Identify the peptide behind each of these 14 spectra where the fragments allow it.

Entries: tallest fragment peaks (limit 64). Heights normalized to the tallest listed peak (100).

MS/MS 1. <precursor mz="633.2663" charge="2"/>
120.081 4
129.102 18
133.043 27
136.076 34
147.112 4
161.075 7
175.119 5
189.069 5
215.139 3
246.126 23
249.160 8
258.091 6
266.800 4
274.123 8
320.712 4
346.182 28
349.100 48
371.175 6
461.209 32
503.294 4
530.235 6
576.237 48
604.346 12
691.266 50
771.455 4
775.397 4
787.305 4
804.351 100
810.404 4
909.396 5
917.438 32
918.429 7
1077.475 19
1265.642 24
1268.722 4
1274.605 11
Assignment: GMC(cam)ILDN(deam)DGNR, probability 0.99
Elemental formula: C48H80N16O20S2
Monoisotopic mass: 1264.5176 Da
Bond coverage: 8 of 10
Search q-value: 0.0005
Identified fragments:
120.081 4 ?
129.102 18 ?
133.043 27 imm. C(cam)
136.076 34 ?
147.112 4 ?
161.075 7 a2
175.119 5 y1
189.069 5 b2
215.139 3 ?
246.126 23 int(C(cam)I-CO)
249.160 8 ?
258.091 6 ?
266.800 4 ?
274.123 8 int(C(cam)I)
320.712 4 ?
346.182 28 y3
349.100 48 b3
371.175 6 ?
461.209 32 y4
503.294 4 ?
530.235 6 y9-H2O++
576.237 48 y5
604.346 12 ?
691.266 50 y6
771.455 4 ?
775.397 4 ?
787.305 4 b7-H2O
804.351 100 y7
810.404 4 ?
909.396 5 ?
917.438 32 y8
918.429 7 ?
1077.475 19 y9
1265.642 24 ?
1268.722 4 ?
1274.605 11 ?

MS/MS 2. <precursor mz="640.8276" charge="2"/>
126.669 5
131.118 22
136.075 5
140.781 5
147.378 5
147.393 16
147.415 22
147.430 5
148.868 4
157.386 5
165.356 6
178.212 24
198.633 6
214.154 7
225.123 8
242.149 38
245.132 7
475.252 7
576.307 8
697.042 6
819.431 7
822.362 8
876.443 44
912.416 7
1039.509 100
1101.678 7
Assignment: IQYGGSVTAAN(deam)AK, probability 0.75
Identified fragments:
126.669 5 ?
131.118 22 ?
136.075 5 imm. Y
140.781 5 ?
147.378 5 ?
147.393 16 ?
147.415 22 ?
147.430 5 ?
148.868 4 ?
157.386 5 ?
165.356 6 ?
178.212 24 ?
198.633 6 ?
214.154 7 a2
225.123 8 b2-NH3
242.149 38 b2
245.132 7 ?
475.252 7 y5
576.307 8 y6
697.042 6 ?
819.431 7 y9
822.362 8 ?
876.443 44 y10
912.416 7 ?
1039.509 100 y11
1101.678 7 ?

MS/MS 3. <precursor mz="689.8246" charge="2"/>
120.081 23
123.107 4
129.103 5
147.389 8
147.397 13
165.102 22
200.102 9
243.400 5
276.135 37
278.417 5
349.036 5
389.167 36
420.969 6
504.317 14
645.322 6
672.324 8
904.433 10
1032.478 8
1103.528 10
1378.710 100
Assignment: FQAQMQAGKPN(deam)AS, probability 0.80
Identified fragments:
120.081 23 imm. F
123.107 4 ?
129.103 5 ?
147.389 8 ?
147.397 13 ?
165.102 22 ?
200.102 9 ?
243.400 5 ?
276.135 37 b2
278.417 5 ?
349.036 5 ?
389.167 36 y4
420.969 6 ?
504.317 14 ?
645.322 6 y7
672.324 8 ?
904.433 10 y9
1032.478 8 y10
1103.528 10 y11
1378.710 100 ?

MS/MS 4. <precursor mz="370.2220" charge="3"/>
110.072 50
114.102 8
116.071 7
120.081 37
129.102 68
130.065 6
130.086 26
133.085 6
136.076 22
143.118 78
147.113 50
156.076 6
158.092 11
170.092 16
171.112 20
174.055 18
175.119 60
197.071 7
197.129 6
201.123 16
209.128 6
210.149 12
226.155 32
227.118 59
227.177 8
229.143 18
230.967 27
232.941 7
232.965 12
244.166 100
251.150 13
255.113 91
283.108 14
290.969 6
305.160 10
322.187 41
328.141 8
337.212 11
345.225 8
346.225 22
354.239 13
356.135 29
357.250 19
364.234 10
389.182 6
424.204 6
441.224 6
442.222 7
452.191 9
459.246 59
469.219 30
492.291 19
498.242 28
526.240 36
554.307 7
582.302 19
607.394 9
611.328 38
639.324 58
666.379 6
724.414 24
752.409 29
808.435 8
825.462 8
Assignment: IGIW(diox)HILPK, probability 0.90
Elemental formula: C54H85N13O12
Monoisotopic mass: 1107.6441 Da
Bond coverage: 7 of 8
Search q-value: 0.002
Identified fragments:
110.072 50 imm. H
114.102 8 ?
116.071 7 ?
120.081 37 ?
129.102 68 y1-H2O
130.065 6 ?
130.086 26 y1-NH3
133.085 6 ?
136.076 22 ?
143.118 78 a2
147.113 50 y1
156.076 6 ?
158.092 11 ?
170.092 16 ?
171.112 20 b2
174.055 18 ?
175.119 60 ?
197.071 7 ?
197.129 6 ?
201.123 16 ?
209.128 6 ?
210.149 12 ?
226.155 32 y2-H2O
227.118 59 ?
227.177 8 ?
229.143 18 ?
230.967 27 ?
232.941 7 ?
232.965 12 ?
244.166 100 y2
251.150 13 ?
255.113 91 ?
283.108 14 ?
290.969 6 ?
305.160 10 ?
322.187 41 ?
328.141 8 ?
337.212 11 ?
345.225 8 ?
346.225 22 ?
354.239 13 ?
356.135 29 ?
357.250 19 y3
364.234 10 int(HIL)
389.182 6 int(GIW(diox))
424.204 6 ?
441.224 6 ?
442.222 7 ?
452.191 9 ?
459.246 59 ?
469.219 30 int(IW(diox)H)
492.291 19 ?
498.242 28 ?
526.240 36 int(GIW(diox)H)
554.307 7 ?
582.302 19 int(IW(diox)HI)
607.394 9 y5
611.328 38 a5
639.324 58 b5
666.379 6 ?
724.414 24 a6
752.409 29 b6
808.435 8 y6-NH3
825.462 8 y6

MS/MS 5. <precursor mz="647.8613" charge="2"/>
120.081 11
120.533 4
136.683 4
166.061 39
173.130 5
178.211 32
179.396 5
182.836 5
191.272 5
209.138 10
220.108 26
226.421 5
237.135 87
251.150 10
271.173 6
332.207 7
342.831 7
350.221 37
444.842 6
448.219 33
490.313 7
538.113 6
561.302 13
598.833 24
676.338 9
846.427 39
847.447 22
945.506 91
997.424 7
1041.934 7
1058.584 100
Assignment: VHLVGIDIFN(-nh3)GK, probability 0.70
Identified fragments:
120.081 11 imm. F
120.533 4 ?
136.683 4 ?
166.061 39 ?
173.130 5 ?
178.211 32 ?
179.396 5 ?
182.836 5 ?
191.272 5 ?
209.138 10 a2
220.108 26 ?
226.421 5 ?
237.135 87 b2
251.150 10 int(HL)
271.173 6 ?
332.207 7 b3-H2O
342.831 7 ?
350.221 37 b3
444.842 6 ?
448.219 33 y4
490.313 7 ?
538.113 6 ?
561.302 13 y5
598.833 24 ?
676.338 9 y6
846.427 39 y8
847.447 22 ?
945.506 91 y9
997.424 7 ?
1041.934 7 ?
1058.584 100 y10

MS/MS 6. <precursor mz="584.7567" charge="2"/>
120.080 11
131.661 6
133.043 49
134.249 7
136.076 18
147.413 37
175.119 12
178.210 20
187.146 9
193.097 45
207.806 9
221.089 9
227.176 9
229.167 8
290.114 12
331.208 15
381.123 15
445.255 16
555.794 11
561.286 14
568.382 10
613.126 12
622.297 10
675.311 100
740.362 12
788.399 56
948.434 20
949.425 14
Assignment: GYC(cam)LN(deam)DNGVR, probability 0.55 or GYC(cam)LNDN(deam)GVR, probability 0.40
Identified fragments (best match):
120.080 11 ?
131.661 6 ?
133.043 49 imm. C(cam)
134.249 7 ?
136.076 18 imm. Y
147.413 37 ?
175.119 12 y1
178.210 20 ?
187.146 9 ?
193.097 45 a2
207.806 9 ?
221.089 9 b2
227.176 9 ?
229.167 8 ?
290.114 12 ?
331.208 15 y3
381.123 15 b3
445.255 16 y4
555.794 11 ?
561.286 14 ?
568.382 10 ?
613.126 12 ?
622.297 10 ?
675.311 100 y6
740.362 12 ?
788.399 56 y7
948.434 20 y8
949.425 14 ?

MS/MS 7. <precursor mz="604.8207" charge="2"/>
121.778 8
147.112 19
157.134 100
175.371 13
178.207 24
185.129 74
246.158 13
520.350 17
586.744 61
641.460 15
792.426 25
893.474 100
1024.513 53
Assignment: ALMTSLNIW(diox)K, probability 0.35
Identified fragments:
121.778 8 ?
147.112 19 y1
157.134 100 a2
175.371 13 ?
178.207 24 ?
185.129 74 b2
246.158 13 ?
520.350 17 ?
586.744 61 ?
641.460 15 ?
792.426 25 y6
893.474 100 y7
1024.513 53 y8

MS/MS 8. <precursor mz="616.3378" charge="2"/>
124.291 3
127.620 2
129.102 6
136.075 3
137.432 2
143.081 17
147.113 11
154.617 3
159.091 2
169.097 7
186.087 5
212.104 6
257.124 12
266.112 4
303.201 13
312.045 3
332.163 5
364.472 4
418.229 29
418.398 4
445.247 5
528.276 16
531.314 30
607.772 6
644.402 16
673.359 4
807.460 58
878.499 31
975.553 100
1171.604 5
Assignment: AANPAYILN(deam)GVK, probability 0.99
Elemental formula: C56H90N14O17
Monoisotopic mass: 1230.6608 Da
Bond coverage: 9 of 11
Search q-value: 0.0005
Identified fragments:
124.291 3 ?
127.620 2 ?
129.102 6 y1-H2O
136.075 3 imm. Y
137.432 2 ?
143.081 17 b2
147.113 11 y1
154.617 3 ?
159.091 2 ?
169.097 7 int(PA)
186.087 5 int(AN)
212.104 6 int(NP)
257.124 12 b3
266.112 4 ?
303.201 13 y3
312.045 3 ?
332.163 5 int(PAY)
364.472 4 ?
418.229 29 y4
418.398 4 ?
445.247 5 int(PAYI)
528.276 16 ?
531.314 30 y5
607.772 6 ?
644.402 16 y6
673.359 4 int(PAYILN(deam))
807.460 58 y7
878.499 31 y8
975.553 100 y9
1171.604 5 ?

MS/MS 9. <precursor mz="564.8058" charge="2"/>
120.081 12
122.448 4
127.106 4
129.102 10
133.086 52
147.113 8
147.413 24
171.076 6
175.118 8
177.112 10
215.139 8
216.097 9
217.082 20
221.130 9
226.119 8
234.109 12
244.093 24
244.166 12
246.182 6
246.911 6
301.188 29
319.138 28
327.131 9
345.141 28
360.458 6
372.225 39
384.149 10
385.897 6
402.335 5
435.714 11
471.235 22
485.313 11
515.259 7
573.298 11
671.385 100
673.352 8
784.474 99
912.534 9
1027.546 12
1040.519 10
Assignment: TN(deam)QIWIAGPK, probability 0.99
Elemental formula: C52H81N13O15
Monoisotopic mass: 1127.5975 Da
Bond coverage: 9 of 9
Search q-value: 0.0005
Identified fragments:
120.081 12 ?
122.448 4 ?
127.106 4 ?
129.102 10 y1-H2O
133.086 52 ?
147.113 8 y1
147.413 24 ?
171.076 6 ?
175.118 8 ?
177.112 10 ?
215.139 8 ?
216.097 9 int(N(deam)Q-CO)
217.082 20 b2
221.130 9 ?
226.119 8 int(AGP)
234.109 12 ?
244.093 24 int(N(deam)Q)
244.166 12 y2
246.182 6 ?
246.911 6 ?
301.188 29 y3
319.138 28 ?
327.131 9 b3-H2O
345.141 28 b3
360.458 6 ?
372.225 39 y4
384.149 10 ?
385.897 6 ?
402.335 5 ?
435.714 11 ?
471.235 22 ?
485.313 11 y5
515.259 7 ?
573.298 11 ?
671.385 100 y6
673.352 8 ?
784.474 99 y7
912.534 9 y8
1027.546 12 y9
1040.519 10 ?

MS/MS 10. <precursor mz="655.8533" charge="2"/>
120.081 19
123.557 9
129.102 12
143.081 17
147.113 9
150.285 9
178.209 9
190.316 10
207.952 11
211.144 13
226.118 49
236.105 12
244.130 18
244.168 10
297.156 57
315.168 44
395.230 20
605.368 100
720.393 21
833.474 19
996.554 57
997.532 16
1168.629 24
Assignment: (carb)-VTAYLDPIFTK, probability 0.90
Elemental formula: C62H95N13O18
Monoisotopic mass: 1309.6918 Da
Bond coverage: 8 of 10
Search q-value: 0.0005
Identified fragments:
120.081 19 imm. F
123.557 9 ?
129.102 12 y1-H2O
143.081 17 b1
147.113 9 y1
150.285 9 ?
178.209 9 ?
190.316 10 ?
207.952 11 ?
211.144 13 int(PI)
226.118 49 b2-H2O
236.105 12 ?
244.130 18 b2
244.168 10 ?
297.156 57 b3-H2O
315.168 44 b3
395.230 20 y3
605.368 100 y5
720.393 21 y6
833.474 19 y7
996.554 57 y8
997.532 16 ?
1168.629 24 y10

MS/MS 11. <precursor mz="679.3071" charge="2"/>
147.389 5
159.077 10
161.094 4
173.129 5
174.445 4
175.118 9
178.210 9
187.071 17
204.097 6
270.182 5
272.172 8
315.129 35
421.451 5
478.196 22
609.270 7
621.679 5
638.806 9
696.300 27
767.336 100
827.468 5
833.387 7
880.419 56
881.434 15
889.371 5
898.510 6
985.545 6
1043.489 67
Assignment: N(deam)AQYIASTSMDR, probability 0.98
Elemental formula: C55H88N16O22S
Monoisotopic mass: 1356.5980 Da
Bond coverage: 7 of 11
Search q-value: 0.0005
Identified fragments:
147.389 5 ?
159.077 10 a2
161.094 4 ?
173.129 5 ?
174.445 4 ?
175.118 9 y1
178.210 9 ?
187.071 17 b2
204.097 6 ?
270.182 5 ?
272.172 8 ?
315.129 35 b3
421.451 5 ?
478.196 22 b4
609.270 7 y5
621.679 5 ?
638.806 9 ?
696.300 27 y6
767.336 100 y7
827.468 5 ?
833.387 7 ?
880.419 56 y8
881.434 15 ?
889.371 5 ?
898.510 6 ?
985.545 6 ?
1043.489 67 y9

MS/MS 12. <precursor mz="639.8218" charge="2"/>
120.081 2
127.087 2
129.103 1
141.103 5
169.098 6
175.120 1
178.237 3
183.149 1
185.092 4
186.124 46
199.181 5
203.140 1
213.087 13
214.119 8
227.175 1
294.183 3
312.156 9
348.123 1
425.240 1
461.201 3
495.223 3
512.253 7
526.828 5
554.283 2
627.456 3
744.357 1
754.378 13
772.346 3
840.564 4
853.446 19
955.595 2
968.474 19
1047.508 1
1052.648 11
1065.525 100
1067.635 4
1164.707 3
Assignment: NVPDVLEW(diox)FK, probability 0.90
Elemental formula: C60H87N13O18
Monoisotopic mass: 1277.6292 Da
Bond coverage: 6 of 9
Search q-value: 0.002
Identified fragments:
120.081 2 imm. F
127.087 2 ?
129.103 1 y1-H2O
141.103 5 ?
169.098 6 ?
175.120 1 ?
178.237 3 ?
183.149 1 ?
185.092 4 int(PD-CO)
186.124 46 a2
199.181 5 ?
203.140 1 ?
213.087 13 int(PD)
214.119 8 b2
227.175 1 ?
294.183 3 y2
312.156 9 int(VPD)
348.123 1 ?
425.240 1 int(PDVL)
461.201 3 int(LEW(diox))
495.223 3 y3-NH3
512.253 7 y3
526.828 5 ?
554.283 2 int(PDVLE)
627.456 3 ?
744.357 1 ?
754.378 13 y5
772.346 3 ?
840.564 4 ?
853.446 19 y6
955.595 2 ?
968.474 19 y7
1047.508 1 y8-H2O
1052.648 11 ?
1065.525 100 y8
1067.635 4 ?
1164.707 3 ?

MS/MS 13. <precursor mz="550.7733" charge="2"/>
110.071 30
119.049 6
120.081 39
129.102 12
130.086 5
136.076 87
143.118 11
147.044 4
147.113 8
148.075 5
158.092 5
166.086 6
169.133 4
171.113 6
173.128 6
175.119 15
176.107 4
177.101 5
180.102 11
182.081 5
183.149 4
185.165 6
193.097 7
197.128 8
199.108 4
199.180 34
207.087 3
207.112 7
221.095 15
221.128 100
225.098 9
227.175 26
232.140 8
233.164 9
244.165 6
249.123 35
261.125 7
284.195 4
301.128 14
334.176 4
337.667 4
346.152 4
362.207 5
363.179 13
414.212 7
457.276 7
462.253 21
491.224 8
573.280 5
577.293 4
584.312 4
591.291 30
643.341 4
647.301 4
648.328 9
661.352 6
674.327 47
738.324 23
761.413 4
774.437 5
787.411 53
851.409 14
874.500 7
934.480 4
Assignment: TFIM(ox)EVMGR at M+1, probability 0.90
Elemental formula: C47H78N12O14S2
Monoisotopic mass: 1098.5202 Da
Bond coverage: 7 of 8
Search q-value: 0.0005
Identified fragments:
110.071 30 ?
119.049 6 ?
120.081 39 imm. F
129.102 12 ?
130.086 5 ?
136.076 87 ?
143.118 11 ?
147.044 4 ?
147.113 8 ?
148.075 5 ?
158.092 5 y1-NH3
166.086 6 ?
169.133 4 ?
171.113 6 ?
173.128 6 ?
175.119 15 y1
176.107 4 ?
177.101 5 ?
180.102 11 ?
182.081 5 ?
183.149 4 ?
185.165 6 ?
193.097 7 ?
197.128 8 ?
199.108 4 ?
199.180 34 ?
207.087 3 ?
207.112 7 ?
221.095 15 ?
221.128 100 a2
225.098 9 ?
227.175 26 ?
232.140 8 y2
233.164 9 ?
244.165 6 ?
249.123 35 b2
261.125 7 ?
284.195 4 ?
301.128 14 ?
334.176 4 ?
337.667 4 ?
346.152 4 y3-NH3
362.207 5 b3
363.179 13 y3
414.212 7 ?
457.276 7 ?
462.253 21 y4
491.224 8 ?
573.280 5 y5-H2O
577.293 4 ?
584.312 4 ?
591.291 30 y5
643.341 4 ?
647.301 4 ?
648.328 9 ?
661.352 6 ?
674.327 47 y6-CH4SO
738.324 23 y6
761.413 4 ?
774.437 5 ?
787.411 53 y7-CH4SO
851.409 14 y7
874.500 7 ?
934.480 4 y8-CH4SO

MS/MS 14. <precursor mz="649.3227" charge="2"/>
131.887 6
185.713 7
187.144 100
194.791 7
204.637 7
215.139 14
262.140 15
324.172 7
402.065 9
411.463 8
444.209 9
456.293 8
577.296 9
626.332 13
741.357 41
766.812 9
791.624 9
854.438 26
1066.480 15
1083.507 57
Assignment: TLNDLN(deam)NHLDK, probability 0.90 or TLNDLNN(deam)HLDK, probability 0.05
Elemental formula: C54H88N16O21
Monoisotopic mass: 1296.6310 Da
Bond coverage: 5 of 10
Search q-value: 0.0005
Identified fragments (best match):
131.887 6 ?
185.713 7 ?
187.144 100 a2
194.791 7 ?
204.637 7 ?
215.139 14 b2
262.140 15 y2
324.172 7 ?
402.065 9 ?
411.463 8 ?
444.209 9 b4
456.293 8 ?
577.296 9 ?
626.332 13 y5
741.357 41 y6
766.812 9 ?
791.624 9 ?
854.438 26 y7
1066.480 15 y9-NH3
1083.507 57 y9

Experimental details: Species listed for the study: Spodoptera frugiperda and Trichoplusia ni. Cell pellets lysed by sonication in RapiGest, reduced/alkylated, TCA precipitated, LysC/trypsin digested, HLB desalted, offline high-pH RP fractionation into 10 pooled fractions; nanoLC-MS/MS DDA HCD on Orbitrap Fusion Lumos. Digest: trypsin. Processing: isotope clusters collapsed and converted to charge 1; other peaks left as measured.